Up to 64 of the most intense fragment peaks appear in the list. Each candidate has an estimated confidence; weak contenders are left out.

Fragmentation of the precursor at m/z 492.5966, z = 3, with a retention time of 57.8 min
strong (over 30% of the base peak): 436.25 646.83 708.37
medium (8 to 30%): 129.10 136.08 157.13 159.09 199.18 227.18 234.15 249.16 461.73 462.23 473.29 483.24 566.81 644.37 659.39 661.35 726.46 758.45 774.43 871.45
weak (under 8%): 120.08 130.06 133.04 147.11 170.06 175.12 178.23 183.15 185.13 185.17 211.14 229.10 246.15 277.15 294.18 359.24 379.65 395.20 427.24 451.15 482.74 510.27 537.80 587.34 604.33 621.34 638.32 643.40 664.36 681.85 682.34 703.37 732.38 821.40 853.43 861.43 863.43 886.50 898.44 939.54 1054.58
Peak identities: 175.12 = y1 +R; 246.15 = y2 +A; 359.24 = y3 +I; 473.29 = y4 +N; 604.33 = y5 +M; 661.35 = y6 +G; 732.38 = y7 +A; 861.43 = y8 +E; 681.85 = y12++
Call: LKEMIEAGMNIAR
Confidence: 0.90
PTMs: none; Formula: C62H110N18O19S2; Calculated mass: 1474.7636 Da; Mass error: +3.0 ppm; Explained intensity: 8%; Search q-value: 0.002; Precursor neutral mass: 1474.768 Da; Order taken from the database: K2-I5

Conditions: Digested with trypsin. Data were collected with HCD fragmentation on Orbitrap Fusion Lumos.